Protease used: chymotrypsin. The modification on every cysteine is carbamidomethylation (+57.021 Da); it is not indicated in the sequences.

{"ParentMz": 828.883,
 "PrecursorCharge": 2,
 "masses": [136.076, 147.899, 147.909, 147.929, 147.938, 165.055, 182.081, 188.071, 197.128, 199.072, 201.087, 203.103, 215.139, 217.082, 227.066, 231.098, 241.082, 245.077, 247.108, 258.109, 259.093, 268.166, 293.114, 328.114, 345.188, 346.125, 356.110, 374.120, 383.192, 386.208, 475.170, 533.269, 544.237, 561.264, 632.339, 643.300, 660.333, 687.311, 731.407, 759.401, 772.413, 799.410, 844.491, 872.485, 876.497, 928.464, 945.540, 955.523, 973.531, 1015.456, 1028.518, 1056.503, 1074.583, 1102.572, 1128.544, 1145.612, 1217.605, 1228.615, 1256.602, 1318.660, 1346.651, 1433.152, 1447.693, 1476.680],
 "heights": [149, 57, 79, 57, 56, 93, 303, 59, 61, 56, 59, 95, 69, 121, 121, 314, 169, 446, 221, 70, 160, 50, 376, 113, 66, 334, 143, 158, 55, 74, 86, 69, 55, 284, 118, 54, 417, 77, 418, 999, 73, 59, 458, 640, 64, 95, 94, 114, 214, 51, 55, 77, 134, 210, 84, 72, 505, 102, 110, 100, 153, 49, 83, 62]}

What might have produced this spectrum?
TSRSEVVITEDEEY
How sure: very strong, 99%
Close rivals: none close

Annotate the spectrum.
m/z 136.076: immonium Y
m/z 182.081: y1
m/z 197.128: internal-IT-18
m/z 199.072: internal-SE-18
m/z 203.103: internal-TE-28
m/z 215.139: internal-IT
m/z 217.082: internal-SE
m/z 227.066: internal-ED-18
m/z 231.098: internal-TE
m/z 241.082: internal-EE-18
m/z 245.077: internal-ED
m/z 259.093: internal-EE
m/z 293.114: y2-18
m/z 328.114: internal-TED-18
m/z 345.188: b3
m/z 346.125: internal-TED
m/z 356.110: internal-EDE-18
m/z 374.120: internal-EDE
m/z 475.170: internal-TEDE
m/z 533.269: a5
m/z 544.237: b5-17
m/z 561.264: b5
m/z 632.339: a6
m/z 643.300: b6-17
m/z 660.333: b6
m/z 731.407: a7
m/z 759.401: b7
m/z 844.491: a8
m/z 872.485: b8
m/z 945.540: a9
m/z 955.523: b9-18
m/z 973.531: b9
m/z 1074.583: a10
m/z 1102.572: b10
m/z 1217.605: b11
m/z 1346.651: b12